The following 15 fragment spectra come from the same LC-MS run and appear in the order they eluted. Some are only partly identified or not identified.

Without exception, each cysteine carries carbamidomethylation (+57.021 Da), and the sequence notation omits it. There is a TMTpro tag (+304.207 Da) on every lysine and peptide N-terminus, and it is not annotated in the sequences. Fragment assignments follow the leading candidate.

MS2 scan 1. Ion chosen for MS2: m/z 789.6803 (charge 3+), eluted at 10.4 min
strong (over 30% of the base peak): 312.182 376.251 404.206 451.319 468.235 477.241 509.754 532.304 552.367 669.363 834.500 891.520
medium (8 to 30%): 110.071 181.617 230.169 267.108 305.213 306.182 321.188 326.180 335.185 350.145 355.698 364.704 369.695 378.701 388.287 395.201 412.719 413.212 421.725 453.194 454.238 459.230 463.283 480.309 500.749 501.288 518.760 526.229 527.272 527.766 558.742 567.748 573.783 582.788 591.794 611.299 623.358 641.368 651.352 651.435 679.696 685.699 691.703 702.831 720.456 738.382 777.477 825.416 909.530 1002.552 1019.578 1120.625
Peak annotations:
- y1 +K, 451.319
- y2 +T, 552.367
- y3 +V, 651.435
- b1 +A, 376.251
- b2 +S, 463.283
- y4-H3PO4, 720.456
- y5-H3PO4, 777.477
- y6-H3PO4, 834.500
- y7-H3PO4, 891.520
- y8-H3PO4, 1019.578
- y9-H3PO4, 1120.625
- b3-H3PO4, 532.304
- b4-H3PO4, 669.363
- b4-H3PO4++, 335.185
- b5-H3PO4++, 378.701
- b7-H3PO4++, 526.229
- immonium H, 110.071
- cleaved tag, 305.213
Rank 1: ASS[+79.9663]HSS[+79.9663]QTQGGGS[+79.9663]VTK, probability 75%; alternatively ASS[+79.9663]HS[+79.9663]SQTQGGGS[+79.9663]VTK, probability 15%; alternatively ASSHS[+79.9663]S[+79.9663]QTQGGGS[+79.9663]VTK, probability 5%
Measured neutral mass: 2366.019 Da

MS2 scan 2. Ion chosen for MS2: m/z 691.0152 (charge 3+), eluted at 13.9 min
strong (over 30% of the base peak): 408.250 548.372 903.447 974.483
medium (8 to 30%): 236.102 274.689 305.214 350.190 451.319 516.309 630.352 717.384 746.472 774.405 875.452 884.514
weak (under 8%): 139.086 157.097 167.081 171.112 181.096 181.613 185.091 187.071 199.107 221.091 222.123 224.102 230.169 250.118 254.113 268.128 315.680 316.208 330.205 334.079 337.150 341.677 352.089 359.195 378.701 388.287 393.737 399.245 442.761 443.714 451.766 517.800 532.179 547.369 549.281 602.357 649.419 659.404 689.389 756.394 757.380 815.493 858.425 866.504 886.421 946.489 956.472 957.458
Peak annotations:
- y1 +K, 451.319
- y2 +P, 548.372
- y2++, 274.689
- y3 +T, 649.419
- y4 +P, 746.472
- y7++ +PSS[+79.9663], 549.281
- b2 +PN, 516.309
- b3 +N, 630.352
- b4 +S, 717.384
- b5 +G, 774.405
- b6 +E, 903.447
- b7 +A, 974.483
- y3-H2O++, 316.208
- y5-H3PO4, 815.493
- y5-H3PO4++, 408.250
- y6-H3PO4++, 451.766
- b5-H2O, 756.394
- b5-NH3, 757.380
- b6-NH3, 886.421
- b7-H2O, 956.472
- b7-NH3, 957.458
- a3, 602.357
- a4, 689.389
- a6, 875.452
- a7, 946.489
- int PS-CO, 157.097
- int PS-H2O, 167.081
- int PT-CO, 171.112
- int PT-H2O, 181.096
- int PS, 185.091
- int GE, 187.071
- int PT, 199.107
- int PSS[+79.9663]-H2O, 334.079
- int PSS[+79.9663], 352.089
- cleaved tag, 305.214
Rank 1: PNNSGEAPSS[+79.9663]PTPK, probability 95%
PTMs: phosphorylation on S10; Bond coverage: 10 of 13; Measured neutral mass: 2070.024 Da

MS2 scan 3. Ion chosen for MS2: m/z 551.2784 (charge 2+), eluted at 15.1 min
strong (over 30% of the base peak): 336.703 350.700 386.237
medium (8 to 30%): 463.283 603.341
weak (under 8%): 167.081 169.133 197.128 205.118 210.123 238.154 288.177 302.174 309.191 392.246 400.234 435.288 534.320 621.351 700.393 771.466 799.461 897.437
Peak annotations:
- y2 +VS, 205.118
- b1 +S, 392.246
- b2 +A, 463.283
- b3 +A, 534.320
- b6 +S[+79.9663]PV, 897.437
- b4-H3PO4, 603.341
- b5-H3PO4, 700.393
- b6-H3PO4, 799.461
- a2, 435.288
Rank 1: SAAS[+79.9663]PVVS, probability 99%
PTMs: phosphorylation on S4; Bond coverage: 4 of 7; Measured neutral mass: 1100.542 Da

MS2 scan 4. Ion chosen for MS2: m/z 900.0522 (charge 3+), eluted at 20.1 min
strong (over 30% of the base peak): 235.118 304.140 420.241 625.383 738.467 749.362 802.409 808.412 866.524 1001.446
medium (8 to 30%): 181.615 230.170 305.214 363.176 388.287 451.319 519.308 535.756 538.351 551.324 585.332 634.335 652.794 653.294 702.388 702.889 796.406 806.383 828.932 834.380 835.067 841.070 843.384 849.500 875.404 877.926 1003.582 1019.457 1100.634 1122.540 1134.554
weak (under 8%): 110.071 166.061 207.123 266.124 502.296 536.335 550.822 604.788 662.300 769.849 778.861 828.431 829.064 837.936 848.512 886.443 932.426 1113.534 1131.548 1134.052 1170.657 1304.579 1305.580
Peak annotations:
- y1 +K, 451.319
- y2 +S, 538.351
- y3 +S, 625.383
- y4 +L, 738.467
- y5 +Q, 866.524
- y6 +H, 1003.582
- y6++, 502.296
- y7 +P, 1100.634
- y7++, 550.822
- b1 +D, 420.241
- b2 +V, 519.308
- b3 +D, 634.335
- b4 +D, 749.362
- b5 +G, 806.383
- y5-H2O, 848.512
- y5-NH3, 849.500
- y8-H3PO4++, 585.332
- y10-H3PO4++, 702.388
- b6-H3PO4, 875.404
- b7-H3PO4, 932.426
- int PHQ, 363.176
- immonium H, 110.071
- cleaved tag, 305.214
- y10-H3PO4++ 13C, 702.889
Rank 1: DVDDGS[+79.9663]GS[+79.9663]PHS[+79.9663]PHQLSSK, probability 85%
PTMs: phosphorylation on S6, phosphorylation on S8 and phosphorylation on S11; Bond coverage: 12 of 17; Measured neutral mass: 2697.135 Da

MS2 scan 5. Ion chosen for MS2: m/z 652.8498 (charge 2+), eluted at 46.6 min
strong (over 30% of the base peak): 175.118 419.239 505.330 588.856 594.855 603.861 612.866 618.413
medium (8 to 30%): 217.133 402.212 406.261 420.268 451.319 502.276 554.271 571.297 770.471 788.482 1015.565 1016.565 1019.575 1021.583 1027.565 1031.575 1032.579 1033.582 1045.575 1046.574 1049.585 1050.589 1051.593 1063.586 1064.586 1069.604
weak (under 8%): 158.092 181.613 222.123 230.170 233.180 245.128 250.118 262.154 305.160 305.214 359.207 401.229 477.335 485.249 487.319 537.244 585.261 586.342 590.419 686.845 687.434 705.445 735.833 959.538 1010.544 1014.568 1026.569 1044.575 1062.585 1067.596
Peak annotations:
- y1 +R, 175.118
- y3 +PF, 419.239
- b1 +T, 406.261
- b2 +V, 505.330
- b3 +L, 618.413
- b4 +S, 705.445
- y1-NH3, 158.092
- y2-NH3, 305.160
- y3-H2O, 401.229
- y3-NH3, 402.212
- y4-H3PO4, 502.276
- b2-H2O, 487.319
- b4-H2O, 687.434
- b5-H3PO4, 788.482
- a2, 477.335
- a3, 590.419
- precursor-H3PO4++, 603.861
- cleaved tag, 305.214
Rank 1: TVLST[+79.9663]PFR, probability 98%
PTMs: phosphorylation on T5; Bond coverage: 6 of 7; Measured neutral mass: 1303.685 Da

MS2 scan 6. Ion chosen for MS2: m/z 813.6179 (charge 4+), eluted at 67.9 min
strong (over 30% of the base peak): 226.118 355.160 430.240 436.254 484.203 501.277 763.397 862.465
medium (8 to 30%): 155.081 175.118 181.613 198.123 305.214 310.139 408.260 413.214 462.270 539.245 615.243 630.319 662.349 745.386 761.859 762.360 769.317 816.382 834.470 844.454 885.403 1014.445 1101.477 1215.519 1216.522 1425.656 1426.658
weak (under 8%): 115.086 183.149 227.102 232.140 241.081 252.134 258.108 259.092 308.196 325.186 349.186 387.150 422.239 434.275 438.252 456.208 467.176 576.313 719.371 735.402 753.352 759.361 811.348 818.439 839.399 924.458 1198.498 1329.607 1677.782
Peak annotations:
- y1 +R, 175.118
- y2 +G, 232.140
- y4 +PT, 430.240
- y5 +A, 501.277
- y6 +E, 630.319
- y7 +E, 759.361
- y8 +G, 816.382
- b1 +M, 436.254
- b3 +PE, 662.349
- b4 +T, 763.397
- b5 +V, 862.465
- y4-NH3, 413.214
- y9-H3PO4, 885.403
- y10-H3PO4, 1014.445
- y11-H3PO4, 1101.477
- y12-H3PO4, 1215.519
- y14-H3PO4, 1425.656
- y15-H3PO4++, 761.859
- b4-H2O, 745.386
- b5-H2O, 844.454
- a1, 408.260
- a4, 735.402
- a5, 834.470
- int PG, 155.081
- int PQ-CO, 198.123
- int PQ, 226.118
- int PE, 227.102
- int EE-H2O, 241.081
- int PGP, 252.134
- int QE, 258.108
- int EE, 259.092
- int PPL, 308.196
- int VPQ, 325.186
- int PGPP, 349.186
- int PQE, 355.160
- int QEE, 387.150
- int PPLN, 422.239
- int PGPPL, 462.270
- int PQEE, 484.203
- int PGPPLN, 576.313
- int PQEEM, 615.243
- cleaved tag, 305.214
- y15-H3PO4++ 13C, 762.360
- y12-H3PO4 13C, 1216.522
- y14-H3PO4 13C, 1426.658
Rank 1: MPETVPQEEMPGPPLNSES[+79.9663]GEEAPTGR isolated at M+1, probability 95%
PTMs: phosphorylation on S19; Bond coverage: 11 of 26; Measured neutral mass: 3250.442 Da (M+1 peak)

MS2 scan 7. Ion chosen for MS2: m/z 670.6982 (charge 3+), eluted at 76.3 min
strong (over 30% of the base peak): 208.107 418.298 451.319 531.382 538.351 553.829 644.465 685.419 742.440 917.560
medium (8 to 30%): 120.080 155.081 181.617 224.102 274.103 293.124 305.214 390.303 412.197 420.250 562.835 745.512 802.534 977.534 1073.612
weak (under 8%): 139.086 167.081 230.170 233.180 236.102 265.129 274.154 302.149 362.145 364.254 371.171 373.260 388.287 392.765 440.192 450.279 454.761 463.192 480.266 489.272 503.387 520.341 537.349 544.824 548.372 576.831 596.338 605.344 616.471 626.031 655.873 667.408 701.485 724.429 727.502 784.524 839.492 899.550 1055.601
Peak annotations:
- y1 +K, 451.319
- y2 +S, 538.351
- y3 +F, 685.419
- y4 +G, 742.440
- y5 +P, 839.492
- y5++, 420.250
- b1 +I, 418.298
- b2 +I, 531.382
- b3 +L, 644.465
- b4 +T, 745.512
- b5 +G, 802.534
- b6 +D, 917.560
- y2-H2O, 520.341
- y3-H2O, 667.408
- y4-H2O, 724.429
- y6-H3PO4++, 454.761
- b4-H2O, 727.502
- b5-H2O, 784.524
- b6-H2O, 899.550
- b8-H3PO4, 1073.612
- a1, 390.303
- a2, 503.387
- a3, 616.471
- int PG, 155.081
- int TGD, 274.103
- int PGF, 302.149
- immonium F, 120.080
- cleaved tag, 305.214
Rank 1: IILTGDSS[+79.9663]PGFSK, probability 95%; alternatively IILTGDS[+79.9663]SPGFSK, probability 5%
PTMs: phosphorylation on S8; Bond coverage: 11 of 12; Measured neutral mass: 2009.073 Da

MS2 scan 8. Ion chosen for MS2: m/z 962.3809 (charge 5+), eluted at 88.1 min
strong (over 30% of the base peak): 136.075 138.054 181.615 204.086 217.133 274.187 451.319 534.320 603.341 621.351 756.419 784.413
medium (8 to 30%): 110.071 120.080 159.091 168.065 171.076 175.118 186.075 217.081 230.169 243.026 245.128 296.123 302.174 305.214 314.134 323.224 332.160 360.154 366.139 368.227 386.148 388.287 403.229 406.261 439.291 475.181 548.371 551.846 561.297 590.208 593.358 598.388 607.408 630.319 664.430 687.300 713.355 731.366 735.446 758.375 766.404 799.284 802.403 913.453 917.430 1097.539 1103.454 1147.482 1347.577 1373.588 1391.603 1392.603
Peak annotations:
- y1 +R, 175.118
- y2 +V, 274.187
- y3 +E, 403.229
- y5 +GT, 561.297
- b1 +T, 406.261
- b2 +Q, 534.320
- b3 +S, 621.351
- b4 +Y, 784.413
- b7 +PTD, 1097.539
- y6-H3PO4, 630.319
- y7-H3PO4, 731.366
- y8-H3PO4, 802.403
- y9-H3PO4, 917.430
- y11-H3PO4, 1147.482
- y13-H3PO4, 1391.603
- b3-H2O, 603.341
- b4-H2O, 766.404
- a3, 593.358
- a4, 756.419
- int TD, 217.081
- int PF-CO, 217.133
- int PF, 245.128
- int PTD-H2O, 296.123
- int PTD, 314.134
- int PFS, 332.160
- int PFD, 360.154
- int PFDD, 475.181
- int PFDDD, 590.208
- immonium F, 120.080
- immonium Y, 136.075
- immonium W, 159.091
- cleaved tag, 305.214
- y13-H3PO4 13C, 1392.603
Rank 1: TQSYPTDWS[+79.9663]DDESNNPFSSTDANGDSNPFDDDATS[+79.9663]GTEVR isolated at M+2, probability 25%; alternatively TQSYPTDWSDDESNNPFSSTDANGDS[+79.9663]NPFDDDATS[+79.9663]GTEVR isolated at M+2, probability 20%; alternatively TQSYPTDWSDDES[+79.9663]NNPFSSTDANGDSNPFDDDATS[+79.9663]GTEVR isolated at M+2, probability 10%; alternatively TQSYPTDWSDDESNNPFS[+79.9663]STDANGDSNPFDDDATS[+79.9663]GTEVR isolated at M+2, probability 10%
Measured neutral mass: 4806.868 Da (M+2 peak)

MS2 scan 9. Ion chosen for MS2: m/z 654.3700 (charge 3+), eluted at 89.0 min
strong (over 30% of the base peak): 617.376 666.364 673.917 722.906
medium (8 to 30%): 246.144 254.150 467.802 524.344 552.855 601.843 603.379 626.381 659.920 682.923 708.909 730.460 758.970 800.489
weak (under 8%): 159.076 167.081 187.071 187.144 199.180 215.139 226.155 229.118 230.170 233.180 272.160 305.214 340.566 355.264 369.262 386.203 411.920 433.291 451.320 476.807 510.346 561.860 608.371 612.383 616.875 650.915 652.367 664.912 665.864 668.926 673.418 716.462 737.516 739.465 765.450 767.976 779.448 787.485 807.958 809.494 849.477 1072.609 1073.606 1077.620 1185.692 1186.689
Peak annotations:
- y2 +LN, 246.144
- b1 +K, 737.516
- b1++, 369.262
- b2++ +Q, 433.291
- b5++ +S[+79.9663]LG, 601.843
- b6++ +E, 666.364
- b7++ +L, 722.906
- b8++ +I, 779.448
- b9++ +G, 807.958
- y2-NH3, 229.118
- y4-H2O, 386.203
- b3-H3PO4++, 467.802
- b4-H3PO4++, 524.344
- b5-H3PO4++, 552.855
- b6-H3PO4++, 617.376
- b7-H3PO4++, 673.917
- b8-H3PO4++, 730.460
- b9-H3PO4++, 758.970
- b10-H3PO4++, 809.494
- b10-H2O++, 849.477
- int GT, 159.076
- int GE, 187.071
- int TL-CO, 187.144
- int TL, 215.139
- int IGT-H2O, 254.150
- int IGT, 272.160
- cleaved tag, 305.214
Rank 1: KQS[+79.9663]LGELIGTLN, probability 99%
PTMs: phosphorylation on S3; Bond coverage: 8 of 11; Measured neutral mass: 1960.088 Da

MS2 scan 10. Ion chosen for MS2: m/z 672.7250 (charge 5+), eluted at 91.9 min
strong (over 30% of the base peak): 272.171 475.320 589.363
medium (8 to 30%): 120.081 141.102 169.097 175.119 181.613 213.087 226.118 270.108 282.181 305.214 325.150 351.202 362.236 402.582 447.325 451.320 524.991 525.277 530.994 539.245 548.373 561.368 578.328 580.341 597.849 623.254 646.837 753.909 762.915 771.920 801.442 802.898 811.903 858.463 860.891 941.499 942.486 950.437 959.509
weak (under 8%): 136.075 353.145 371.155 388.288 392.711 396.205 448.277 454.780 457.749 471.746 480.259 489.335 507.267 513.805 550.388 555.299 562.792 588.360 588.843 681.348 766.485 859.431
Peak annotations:
- y1 +R, 175.119
- y2 +P, 272.171
- y5 +PSS[+79.9663], 623.254
- b1 +G, 362.236
- b2 +L, 475.320
- b3 +N, 589.363
- b5 +PD, 801.442
- b6 +G, 858.463
- b7 +T, 959.509
- y5-H3PO4, 525.277
- y7-H3PO4++, 562.792
- y9-H3PO4++, 646.837
- y13-H3PO4++, 860.891
- b7-H2O, 941.499
- b7-NH3, 942.486
- a2, 447.325
- a3, 561.368
- int PA-CO, 141.102
- int PA, 169.097
- int PD, 213.087
- int PDG, 270.108
- int PAL, 282.181
- int PDGT, 371.155
- int PDGTPA, 539.245
- immonium F, 120.081
- cleaved tag, 305.214
Rank 1: GLNPDGTPALSTLGGFS[+79.9663]PAS[+79.9663]KPSS[+79.9663]PR, probability 80%; alternatively GLNPDGTPALSTLGGFS[+79.9663]PAS[+79.9663]KPS[+79.9663]SPR, probability 10%
Measured neutral mass: 3358.589 Da

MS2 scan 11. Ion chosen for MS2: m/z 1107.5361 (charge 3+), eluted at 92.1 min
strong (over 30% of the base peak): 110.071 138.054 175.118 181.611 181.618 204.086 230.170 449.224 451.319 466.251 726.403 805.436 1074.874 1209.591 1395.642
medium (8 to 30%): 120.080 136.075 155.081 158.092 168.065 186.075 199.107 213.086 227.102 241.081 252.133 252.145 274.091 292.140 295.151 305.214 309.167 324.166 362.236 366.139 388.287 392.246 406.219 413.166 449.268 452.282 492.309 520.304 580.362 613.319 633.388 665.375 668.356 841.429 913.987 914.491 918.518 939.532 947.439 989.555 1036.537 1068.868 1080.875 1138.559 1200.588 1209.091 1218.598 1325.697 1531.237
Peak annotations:
- y1 +R, 175.118
- y4 +PGH, 466.251
- y5 +F, 613.319
- y6 +L, 726.403
- y7 +D, 841.429
- y10 +PAE, 1138.559
- y12 +PC, 1395.642
- b1 +G, 362.236
- b2 +S, 449.268
- b3 +A, 520.304
- b4 +L, 633.388
- b6 +GD, 805.436
- b7 +L, 918.518
- b8 +A, 989.555
- b11++ +PSR, 665.375
- y1-NH3, 158.092
- y2-NH3, 295.151
- y4-NH3, 449.224
- y22-H3PO4++, 1209.091
- b16-H3PO4++, 913.987
- a3, 492.309
- int PG, 155.081
- int PGH, 292.140
- int PAED, 413.166
- immonium H, 110.071
- immonium F, 120.080
- cleaved tag, 305.214
- b16-H3PO4++ 13C, 914.491
- y22-H3PO4++ 13C, 1209.591
Rank 1: GSALGDLAPSRPPSFS[+79.9663]PCPAEDLFPGHR isolated at M+1, probability 85%; alternatively GSALGDLAPSRPPS[+79.9663]FSPCPAEDLFPGHR isolated at M+1, probability 10%
PTMs: phosphorylation on S16; Bond coverage: 15 of 27; Measured neutral mass: 3319.586 Da (M+1 peak)

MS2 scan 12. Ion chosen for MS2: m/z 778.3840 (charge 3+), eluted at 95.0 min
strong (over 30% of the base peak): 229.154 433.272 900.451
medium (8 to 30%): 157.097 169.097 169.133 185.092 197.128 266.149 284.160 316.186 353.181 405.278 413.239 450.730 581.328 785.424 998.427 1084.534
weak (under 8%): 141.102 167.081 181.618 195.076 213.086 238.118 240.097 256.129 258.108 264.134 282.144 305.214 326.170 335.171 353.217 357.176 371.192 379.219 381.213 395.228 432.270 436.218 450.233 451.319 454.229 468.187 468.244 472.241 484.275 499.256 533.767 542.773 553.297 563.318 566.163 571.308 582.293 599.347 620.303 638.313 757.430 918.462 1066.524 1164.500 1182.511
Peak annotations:
- y2 +PL, 229.154
- y3 +S, 316.186
- y4 +P, 413.239
- y5 +A, 484.275
- y6 +P, 581.328
- b1 +Q, 433.272
- b5, 998.427
- b7 +PS, 1182.511
- y4-H2O, 395.228
- y6-H2O, 563.318
- b3-H3PO4, 599.347
- b4-H3PO4, 785.424
- b5-H3PO4, 900.451
- b7-H3PO4, 1084.534
- b7-H2O, 1164.500
- a1, 405.278
- int PA-CO, 141.102
- int PS-CO, 157.097
- int PS-H2O, 167.081
- int PA, 169.097
- int PV-CO, 169.133
- int PS, 185.092
- int PV, 197.128
- int DP, 213.086
- int APS-H2O, 238.118
- int APS, 256.129
- int PSP-H2O, 264.134
- int PAP, 266.149
- int PSP, 282.144
- int SPV, 284.160
- int PAPS, 353.181
- int SPVS, 371.192
- int PSPV, 381.213
- int PAPSP, 450.233
- int PSPVS, 468.244
- int PVSST, 472.241
- int PS[+79.9663]WD, 566.163
- int PVSSTV, 571.308
- cleaved tag, 305.214
Rank 1: QPS[+79.9663]WDPSPVSSTVPAPSPL, probability 99%
PTMs: phosphorylation on S3; Bond coverage: 8 of 18; Measured neutral mass: 2332.130 Da

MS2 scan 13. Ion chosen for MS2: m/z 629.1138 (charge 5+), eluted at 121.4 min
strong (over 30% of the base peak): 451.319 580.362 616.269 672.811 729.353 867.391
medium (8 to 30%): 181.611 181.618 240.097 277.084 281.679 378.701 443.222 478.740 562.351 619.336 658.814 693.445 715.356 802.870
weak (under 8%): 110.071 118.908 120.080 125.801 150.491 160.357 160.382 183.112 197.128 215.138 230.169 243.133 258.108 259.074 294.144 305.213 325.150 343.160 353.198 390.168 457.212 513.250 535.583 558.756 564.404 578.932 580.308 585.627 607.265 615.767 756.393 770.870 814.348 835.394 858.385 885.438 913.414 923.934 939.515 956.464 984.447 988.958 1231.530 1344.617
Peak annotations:
- y1 +K, 451.319
- y2 +E, 580.362
- y3 +L, 693.445
- y5 +DM, 939.515
- b3 +NAE, 619.336
- b4 +H, 756.393
- b4++, 378.701
- b5 +E, 885.438
- b5++, 443.222
- b6++ +A, 478.740
- b7++ +C, 558.756
- b8 +D, 1231.530
- b8++, 616.269
- b9 +L, 1344.617
- b9++, 672.811
- b10++ +L, 729.353
- b11++ +M[+15.9949], 802.870
- b12++ +E, 867.391
- b13++ +I, 923.934
- y2-H2O, 562.351
- y2-H2O++, 281.679
- b8-H2O++, 607.265
- b12-H2O++, 858.385
- int EI-CO, 215.138
- int EQ-H2O, 240.097
- int EI, 243.133
- int EQ, 258.108
- int M[+15.9949]E-H2O, 259.074
- int M[+15.9949]E, 277.084
- int QVD, 343.160
- int LM[+15.9949]E, 390.168
- immonium H, 110.071
- cleaved tag, 305.213
Rank 1: NAEHEACDLLM[+15.9949]EIEQVDMLEK, probability 99%
PTMs: oxidation on M11; Bond coverage: 15 of 20; Measured neutral mass: 3140.533 Da

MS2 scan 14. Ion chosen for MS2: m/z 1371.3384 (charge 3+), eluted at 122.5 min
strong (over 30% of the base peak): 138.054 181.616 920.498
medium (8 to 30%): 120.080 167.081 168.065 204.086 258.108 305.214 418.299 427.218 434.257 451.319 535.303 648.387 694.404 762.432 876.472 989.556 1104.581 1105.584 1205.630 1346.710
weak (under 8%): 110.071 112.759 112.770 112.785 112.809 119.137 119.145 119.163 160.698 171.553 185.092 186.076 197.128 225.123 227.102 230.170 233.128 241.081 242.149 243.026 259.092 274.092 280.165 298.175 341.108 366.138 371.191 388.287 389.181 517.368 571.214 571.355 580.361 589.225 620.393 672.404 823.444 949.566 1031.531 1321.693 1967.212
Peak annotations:
- y1 +K, 451.319
- y2 +E, 580.361
- y3 +N, 694.404
- y4 +E, 823.444
- y5 +P, 920.498
- y9, 1346.710
- b1 +E, 434.257
- b2 +T, 535.303
- b3 +I, 648.387
- b4 +N, 762.432
- b5 +N, 876.472
- b6 +L, 989.556
- b7 +D, 1104.581
- b8 +T, 1205.630
- y6-H2O, 1031.531
- a3, 620.393
- int PSL-H2O, 280.165
- int PSL, 298.175
- int LQE, 371.191
- int EPSL, 427.218
- immonium F, 120.080
- cleaved tag, 305.214
- b7 13C, 1105.584
Rank 1: ETINNLDTS[+79.9663]SSDFTILQEIEEPSLEPENEK isolated at M+2, probability 30%; alternatively ETINNLDTSS[+79.9663]SDFTILQEIEEPSLEPENEK isolated at M+2, probability 25%; alternatively ETINNLDTSSS[+79.9663]DFTILQEIEEPSLEPENEK isolated at M+2, probability 20%; alternatively ETINNLDTSSSDFT[+79.9663]ILQEIEEPSLEPENEK isolated at M+2, probability 10%
Measured neutral mass: 4110.993 Da (M+2 peak)

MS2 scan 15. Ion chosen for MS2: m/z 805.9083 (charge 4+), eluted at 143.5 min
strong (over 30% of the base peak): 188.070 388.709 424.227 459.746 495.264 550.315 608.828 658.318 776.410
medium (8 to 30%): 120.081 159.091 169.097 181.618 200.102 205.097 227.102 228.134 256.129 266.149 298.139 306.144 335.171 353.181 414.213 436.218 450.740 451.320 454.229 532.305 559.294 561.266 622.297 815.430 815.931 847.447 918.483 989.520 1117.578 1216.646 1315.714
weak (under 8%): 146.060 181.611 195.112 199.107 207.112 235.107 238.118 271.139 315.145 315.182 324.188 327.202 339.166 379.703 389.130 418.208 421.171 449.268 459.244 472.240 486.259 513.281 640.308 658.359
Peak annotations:
- y1 +W, 205.097
- y2 +T, 306.144
- y5 +PAS, 561.266
- y6 +P, 658.318
- b2 +GS, 449.268
- b3 +T, 550.315
- b5 +PE, 776.410
- b6 +A, 847.447
- b7 +A, 918.483
- b8 +A, 989.520
- b9 +Q, 1117.578
- b10 +V, 1216.646
- b11 +V, 1315.714
- y6-H2O, 640.308
- b3-H2O, 532.305
- int PAS-H2O, 238.118
- int PAS, 256.129
- int PPA, 266.149
- int AAQ, 271.139
- int PEA, 298.139
- int QVV, 327.202
- int PPAS, 353.181
- int ADSD, 389.130
- int VQW, 414.213
- int SFAD, 421.171
- int PPAST, 454.229
- int VVQW, 513.281
- immonium F, 120.081
- immonium W, 159.091
Rank 1: GSTPEAAAQVVQWVSFADSDIVPPASTW, probability 90%
PTMs: only the fixed ones; Bond coverage: 13 of 27; Measured neutral mass: 3219.604 Da

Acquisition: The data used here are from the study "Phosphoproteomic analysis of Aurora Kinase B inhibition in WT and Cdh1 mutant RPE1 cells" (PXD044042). The biological source of the sample is Homo sapiens. Urea lysis, reduction/alkylation, LysC/trypsin digestion, TMT16 labelling, pooling, Fe-NTA phosphopeptide enrichment, StageTip desalting; hrMS2 on Orbitrap Eclipse (flow-through fractionated by basic reverse phase for RTS-SPS-MS3). Sample details: strain: RPE1; material: cells; tmt mix: wild type and Cdh1 mutant, barasertib and untreated. Proteins were subjected to digestion with trypsin. Fragment spectra were generated by HCD and measured on Orbitrap Eclipse.